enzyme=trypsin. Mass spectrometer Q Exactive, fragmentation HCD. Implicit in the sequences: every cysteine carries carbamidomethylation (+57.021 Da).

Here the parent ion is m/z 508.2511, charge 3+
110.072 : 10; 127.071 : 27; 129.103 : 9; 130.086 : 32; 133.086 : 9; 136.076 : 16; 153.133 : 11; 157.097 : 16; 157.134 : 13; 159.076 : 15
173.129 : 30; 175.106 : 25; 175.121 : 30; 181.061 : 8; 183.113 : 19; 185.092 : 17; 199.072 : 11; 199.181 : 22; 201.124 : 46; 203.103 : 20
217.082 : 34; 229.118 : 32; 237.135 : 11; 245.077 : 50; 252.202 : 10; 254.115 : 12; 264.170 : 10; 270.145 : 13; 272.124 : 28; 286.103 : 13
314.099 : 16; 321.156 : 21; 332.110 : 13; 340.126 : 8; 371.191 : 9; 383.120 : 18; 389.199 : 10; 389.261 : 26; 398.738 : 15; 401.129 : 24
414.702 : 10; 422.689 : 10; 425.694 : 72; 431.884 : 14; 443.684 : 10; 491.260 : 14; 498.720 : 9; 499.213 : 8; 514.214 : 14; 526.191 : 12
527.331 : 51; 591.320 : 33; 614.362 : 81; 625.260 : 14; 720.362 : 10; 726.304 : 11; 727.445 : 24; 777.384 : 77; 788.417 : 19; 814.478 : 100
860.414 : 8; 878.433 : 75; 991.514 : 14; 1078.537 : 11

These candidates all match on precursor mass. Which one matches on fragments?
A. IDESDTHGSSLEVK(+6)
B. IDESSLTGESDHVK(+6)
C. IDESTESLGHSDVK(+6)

B - IDESSLTGESDHVK(+6).

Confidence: 99%
Marked peaks: 110.07 (imm. H); 153.13 (y1); 201.12 (a2); 229.12 (b2); 252.20 (y2); 314.10 (int DES-H2O); 332.11 (int DES); 340.13 (int SDH); 389.20 (y7 2+); 389.26 (y3); 514.21 (b5-H2O); 591.32 (y5); 720.36 (y6); 777.38 (y7); 860.41 (y8-H2O); 878.43 (y8); 991.51 (y9)